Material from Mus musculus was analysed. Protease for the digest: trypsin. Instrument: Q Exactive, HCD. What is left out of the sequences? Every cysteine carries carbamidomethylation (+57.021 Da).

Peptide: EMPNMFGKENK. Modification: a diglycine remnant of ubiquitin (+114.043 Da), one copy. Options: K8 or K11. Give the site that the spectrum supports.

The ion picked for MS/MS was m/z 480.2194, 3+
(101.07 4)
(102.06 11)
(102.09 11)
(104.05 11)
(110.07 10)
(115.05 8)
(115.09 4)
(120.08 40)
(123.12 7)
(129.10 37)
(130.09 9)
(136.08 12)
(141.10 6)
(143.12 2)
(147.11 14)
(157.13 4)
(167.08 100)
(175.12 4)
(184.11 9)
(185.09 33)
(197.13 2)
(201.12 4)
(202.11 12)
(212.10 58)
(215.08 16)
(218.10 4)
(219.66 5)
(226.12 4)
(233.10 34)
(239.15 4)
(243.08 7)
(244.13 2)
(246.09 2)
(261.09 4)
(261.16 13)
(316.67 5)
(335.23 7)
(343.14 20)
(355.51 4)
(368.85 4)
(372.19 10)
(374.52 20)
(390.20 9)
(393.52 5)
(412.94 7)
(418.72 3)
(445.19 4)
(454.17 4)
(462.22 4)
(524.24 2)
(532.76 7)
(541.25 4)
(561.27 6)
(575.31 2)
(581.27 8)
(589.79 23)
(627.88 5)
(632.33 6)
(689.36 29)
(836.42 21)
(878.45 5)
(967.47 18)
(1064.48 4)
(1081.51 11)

y1 at 147.11 and y3 at 390.20: consistent with K8, not with K11. The position is K8, as in EMPNMFGK[GG]ENK.

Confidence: near certain
Peaks accounted for: 147.11 y1; 261.16 y2; 390.20 y3; 632.33 y4; 316.67 y4(2+); 689.36 y5; 836.42 y6; 418.72 y6(2+); 967.47 y7; 1081.51 y8; 541.25 y8(2+); 589.79 y9(2+); 393.52 y9(3+); 261.09 b2; 129.10 y1-H2O; 130.09 y1-NH3; 244.13 y2-NH3; 372.19 y3-H2O; 1064.48 y8-NH3; 581.27 y9-NH3(2+); 243.08 b2-H2O; 454.17 b4-H2O; 102.06 a1; 233.10 a2; 343.14 int MPN; 104.05 Imm-M; 120.08 Imm-F